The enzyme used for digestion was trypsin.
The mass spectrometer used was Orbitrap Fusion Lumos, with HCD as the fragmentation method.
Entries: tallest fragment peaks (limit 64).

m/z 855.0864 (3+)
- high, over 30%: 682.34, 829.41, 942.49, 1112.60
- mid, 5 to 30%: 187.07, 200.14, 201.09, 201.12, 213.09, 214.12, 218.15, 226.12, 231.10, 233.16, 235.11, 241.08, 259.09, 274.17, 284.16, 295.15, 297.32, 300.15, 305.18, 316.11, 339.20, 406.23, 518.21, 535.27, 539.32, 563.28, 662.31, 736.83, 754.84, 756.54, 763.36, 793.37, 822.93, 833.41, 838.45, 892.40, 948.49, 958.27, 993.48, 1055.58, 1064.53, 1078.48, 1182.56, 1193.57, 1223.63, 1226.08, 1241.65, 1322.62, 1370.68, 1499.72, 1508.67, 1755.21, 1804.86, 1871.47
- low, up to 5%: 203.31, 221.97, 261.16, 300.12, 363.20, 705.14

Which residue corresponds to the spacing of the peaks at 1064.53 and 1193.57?
The gap amounts to 129.04; the matching residue is glutamate (E) at residue mass 129.04.

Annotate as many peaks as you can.
* 218.15 = y2 +AK
* 305.18 = y3 +S
* 406.23 = y4 +T
* 535.27 = y5 +E
* 682.34 = y6 +F
* 829.41 = y7 +F
* 942.49 = y8 +L
* 1055.58 = y9 +L
* 1112.60 = y10 +G
* 1241.65 = y11 +E
* 1370.68 = y12 +E
* 1499.72 = y13 +E
* 1804.86 = y16 +AYA
* 201.12 = b2 +IS
* 993.48 = b9
* 1064.53 = b10 +A
* 1193.57 = b11 +E
* 1322.62 = b12 +E
* 1508.67 = b14 +EG
* 754.84 = b14++
* 200.14 = y2-H2O
* 1223.63 = y11-H2O
* 284.16 = b3-H2O
* 187.07 = internal EG
* 201.09 = internal EA
* 213.09 = internal TE-H2O
* 231.10 = internal TE
* 233.16 = internal LF-CO
* 235.11 = internal AY
* 241.08 = internal EE-H2O
* 259.09 = internal EE
* 261.16 = internal LF
* 295.15 = internal FF
* 300.15 = internal EGL
* 316.11 = internal EEG
* 363.20 = internal KAY

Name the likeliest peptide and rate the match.
#1 ISTEEAKAYAEEEGLLFFETSAK | 99%

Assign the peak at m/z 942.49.
The ion at m/z 942.49 is y8, corresponding to the last 8 residues (LFFETSAK), charge 1+.

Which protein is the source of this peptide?
Vacuolar protein sorting-associated protein 21-like protein (CTHT_0070620, G0SHN0, Chaetomium thermophilum), residues 164 to 186.

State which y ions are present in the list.
y2, y3, y4, y5, y6, y7, y8, y9, y10, y11, y12, y13 and y16.

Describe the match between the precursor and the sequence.
The deviation from the calculated m/z of 855.0865 is -0.1 ppm.